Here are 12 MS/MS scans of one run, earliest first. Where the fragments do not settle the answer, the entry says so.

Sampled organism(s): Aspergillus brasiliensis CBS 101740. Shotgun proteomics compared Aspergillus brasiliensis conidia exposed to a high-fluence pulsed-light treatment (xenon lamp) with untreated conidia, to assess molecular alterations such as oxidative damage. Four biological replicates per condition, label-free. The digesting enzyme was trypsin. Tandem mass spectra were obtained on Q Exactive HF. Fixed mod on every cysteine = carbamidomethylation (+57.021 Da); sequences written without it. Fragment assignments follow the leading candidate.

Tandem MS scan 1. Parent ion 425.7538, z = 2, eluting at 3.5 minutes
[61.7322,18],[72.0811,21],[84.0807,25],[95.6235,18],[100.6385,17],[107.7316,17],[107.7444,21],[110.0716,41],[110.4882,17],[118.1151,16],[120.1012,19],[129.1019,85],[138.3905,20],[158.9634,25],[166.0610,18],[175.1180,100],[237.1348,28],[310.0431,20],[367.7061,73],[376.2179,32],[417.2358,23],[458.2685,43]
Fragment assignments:
72.0811 Imm-V
110.0716 Imm-H
175.1180 y1
237.1348 b2
367.7061 y6-NH3^2+
376.2179 y6^2+
417.2358 precursor-NH3^2+
458.2685 y4
Interpretation: VHRPSVR, moderate, 65%

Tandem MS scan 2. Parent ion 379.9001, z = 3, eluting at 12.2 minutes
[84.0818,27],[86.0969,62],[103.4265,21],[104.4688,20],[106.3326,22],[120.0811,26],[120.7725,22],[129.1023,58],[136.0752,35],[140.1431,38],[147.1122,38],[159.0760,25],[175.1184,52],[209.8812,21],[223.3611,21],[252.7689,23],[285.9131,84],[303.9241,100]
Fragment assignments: -
Interpretation: unknown

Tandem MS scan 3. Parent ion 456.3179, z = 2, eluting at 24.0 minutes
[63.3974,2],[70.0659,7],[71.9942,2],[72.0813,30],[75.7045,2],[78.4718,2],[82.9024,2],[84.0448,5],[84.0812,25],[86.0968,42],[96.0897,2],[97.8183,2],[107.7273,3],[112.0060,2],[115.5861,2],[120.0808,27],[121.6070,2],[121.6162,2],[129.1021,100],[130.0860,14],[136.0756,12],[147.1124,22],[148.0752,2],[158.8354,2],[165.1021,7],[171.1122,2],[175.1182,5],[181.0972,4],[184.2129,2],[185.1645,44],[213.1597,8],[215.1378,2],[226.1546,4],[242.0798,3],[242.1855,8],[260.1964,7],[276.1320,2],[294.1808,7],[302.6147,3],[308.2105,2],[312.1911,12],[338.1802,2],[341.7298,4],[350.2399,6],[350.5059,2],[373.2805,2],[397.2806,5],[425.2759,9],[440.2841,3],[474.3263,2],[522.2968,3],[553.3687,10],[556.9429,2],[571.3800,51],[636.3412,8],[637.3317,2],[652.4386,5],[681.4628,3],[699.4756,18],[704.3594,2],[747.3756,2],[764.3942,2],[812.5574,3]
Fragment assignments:
70.0659 Imm-P
72.0813 Imm-V
84.0812 Imm-K-NH3
86.0968 Imm-L/I
129.1021 y1-H2O
130.0860 y1-NH3
147.1124 y1
185.1645 a2
213.1597 b2
215.1378 int(TL)
226.1546 int(KP)
242.1855 y2-H2O
260.1964 y2
294.1808 int(PTL-H2O)
312.1911 int(PTL)
341.7298 y6-NH3^2+
350.2399 y6^2+
373.2805 y3
425.2759 int(PTLL)
440.2841 int(LKPT)
474.3263 y4
553.3687 y5-H2O
571.3800 y5
652.4386 b6
681.4628 y6-H2O
699.4756 y6
812.5574 y7
Interpretation: VLKPTLLK, very high, 99%
Modifications: none
Molecular formula: C44H82N10O10
Precursor mass error: -0.3 ppm
Bond coverage: 7 of 7
Residues the ladder does not order: none

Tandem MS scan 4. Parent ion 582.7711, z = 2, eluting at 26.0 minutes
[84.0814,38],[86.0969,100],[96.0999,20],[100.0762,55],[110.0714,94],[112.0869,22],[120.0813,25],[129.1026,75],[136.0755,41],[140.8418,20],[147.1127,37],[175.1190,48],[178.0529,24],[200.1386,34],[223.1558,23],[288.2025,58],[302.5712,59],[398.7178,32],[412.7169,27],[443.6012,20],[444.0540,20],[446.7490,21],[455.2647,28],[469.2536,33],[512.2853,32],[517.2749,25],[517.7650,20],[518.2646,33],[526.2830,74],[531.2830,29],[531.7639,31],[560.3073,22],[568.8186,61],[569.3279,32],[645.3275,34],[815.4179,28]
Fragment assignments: -
Interpretation: no peptide assigned

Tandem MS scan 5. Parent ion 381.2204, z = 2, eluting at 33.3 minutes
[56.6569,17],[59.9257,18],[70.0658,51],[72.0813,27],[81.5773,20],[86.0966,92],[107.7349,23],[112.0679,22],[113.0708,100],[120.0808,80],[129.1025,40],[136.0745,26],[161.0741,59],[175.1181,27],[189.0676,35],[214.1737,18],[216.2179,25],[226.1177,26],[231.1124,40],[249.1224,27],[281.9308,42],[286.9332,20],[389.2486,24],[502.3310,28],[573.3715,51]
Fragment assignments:
86.0966 Imm-L/I
161.0741 a2
175.1181 y1
189.0676 b2
389.2486 y3
502.3310 y4
573.3715 y5
Interpretation: GMALTIR, moderate, 80%

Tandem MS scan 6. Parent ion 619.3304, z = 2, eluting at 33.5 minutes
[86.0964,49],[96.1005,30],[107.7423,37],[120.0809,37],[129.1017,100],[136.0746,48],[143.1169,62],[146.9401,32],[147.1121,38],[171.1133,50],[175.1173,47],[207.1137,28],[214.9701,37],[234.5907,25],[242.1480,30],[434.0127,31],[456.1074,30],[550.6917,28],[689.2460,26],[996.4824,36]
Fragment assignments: -
Interpretation: no peptide assigned

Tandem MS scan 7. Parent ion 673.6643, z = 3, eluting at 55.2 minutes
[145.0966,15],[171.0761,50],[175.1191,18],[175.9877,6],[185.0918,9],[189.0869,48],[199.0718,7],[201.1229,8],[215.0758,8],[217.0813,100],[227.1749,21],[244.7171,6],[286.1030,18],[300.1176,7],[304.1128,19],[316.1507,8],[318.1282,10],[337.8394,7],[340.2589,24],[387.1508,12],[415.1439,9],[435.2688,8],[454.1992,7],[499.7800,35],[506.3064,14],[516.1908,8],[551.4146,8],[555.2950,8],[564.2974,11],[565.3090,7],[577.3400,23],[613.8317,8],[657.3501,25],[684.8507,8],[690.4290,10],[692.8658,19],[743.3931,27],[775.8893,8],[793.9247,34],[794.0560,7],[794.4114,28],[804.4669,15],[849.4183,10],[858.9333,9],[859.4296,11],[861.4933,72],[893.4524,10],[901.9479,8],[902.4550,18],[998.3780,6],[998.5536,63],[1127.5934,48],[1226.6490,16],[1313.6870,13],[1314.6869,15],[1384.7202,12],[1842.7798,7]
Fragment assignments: -
Interpretation: unknown

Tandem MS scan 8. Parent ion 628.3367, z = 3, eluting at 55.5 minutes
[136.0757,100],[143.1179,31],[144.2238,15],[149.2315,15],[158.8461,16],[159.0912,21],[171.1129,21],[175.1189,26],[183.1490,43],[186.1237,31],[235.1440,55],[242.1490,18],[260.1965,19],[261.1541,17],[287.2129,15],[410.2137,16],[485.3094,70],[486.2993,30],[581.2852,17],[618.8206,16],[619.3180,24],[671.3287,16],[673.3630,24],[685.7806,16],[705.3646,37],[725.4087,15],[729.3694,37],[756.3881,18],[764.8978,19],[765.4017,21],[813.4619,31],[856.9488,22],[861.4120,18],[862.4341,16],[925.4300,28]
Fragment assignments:
143.1179 a2
171.1129 b2
175.1189 y1
242.1490 b3
671.3287 y11-NH3^2+
729.3694 y12^2+
856.9488 y15^2+
Interpretation: GIALAVLNRVDEAQEER, moderate, 75%

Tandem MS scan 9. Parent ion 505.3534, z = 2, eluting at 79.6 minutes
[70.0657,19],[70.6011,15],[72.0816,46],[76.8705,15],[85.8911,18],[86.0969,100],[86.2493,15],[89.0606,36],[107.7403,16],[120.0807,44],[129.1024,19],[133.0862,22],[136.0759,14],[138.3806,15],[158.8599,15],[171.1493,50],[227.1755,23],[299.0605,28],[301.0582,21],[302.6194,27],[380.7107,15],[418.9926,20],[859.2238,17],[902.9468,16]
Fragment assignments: -
Interpretation: unknown

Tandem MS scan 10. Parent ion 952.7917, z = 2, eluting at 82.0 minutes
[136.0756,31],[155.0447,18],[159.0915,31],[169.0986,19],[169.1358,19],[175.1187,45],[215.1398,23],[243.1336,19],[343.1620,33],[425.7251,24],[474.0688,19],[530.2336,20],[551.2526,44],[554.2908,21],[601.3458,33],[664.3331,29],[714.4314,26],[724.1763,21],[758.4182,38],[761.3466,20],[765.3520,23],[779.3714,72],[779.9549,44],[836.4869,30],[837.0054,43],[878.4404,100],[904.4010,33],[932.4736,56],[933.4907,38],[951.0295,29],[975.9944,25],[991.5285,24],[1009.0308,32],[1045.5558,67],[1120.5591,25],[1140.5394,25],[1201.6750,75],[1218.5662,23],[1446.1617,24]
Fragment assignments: -
Interpretation: unidentified

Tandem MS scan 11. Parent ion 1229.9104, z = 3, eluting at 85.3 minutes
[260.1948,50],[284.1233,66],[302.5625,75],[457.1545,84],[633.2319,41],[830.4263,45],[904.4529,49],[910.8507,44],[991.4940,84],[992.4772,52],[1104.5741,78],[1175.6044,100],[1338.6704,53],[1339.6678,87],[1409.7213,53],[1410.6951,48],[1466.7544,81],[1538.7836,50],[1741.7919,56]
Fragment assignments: -
Interpretation: no peptide assigned

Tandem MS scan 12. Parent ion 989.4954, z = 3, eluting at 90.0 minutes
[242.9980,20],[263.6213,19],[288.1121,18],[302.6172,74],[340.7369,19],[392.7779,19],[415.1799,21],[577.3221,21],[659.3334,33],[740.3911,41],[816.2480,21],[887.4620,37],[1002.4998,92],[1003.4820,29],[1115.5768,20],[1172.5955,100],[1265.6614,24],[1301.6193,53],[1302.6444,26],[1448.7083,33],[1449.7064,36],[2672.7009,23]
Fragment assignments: -
Interpretation: unidentified
Seems to contain ions of: TLSSAAQTSIEIDSLFEGIDFYTSITR [z=3] - b7 659.3334, y6 740.3911, y7 887.4620, y9 1115.5768, y10 1172.5955, y12 1448.7083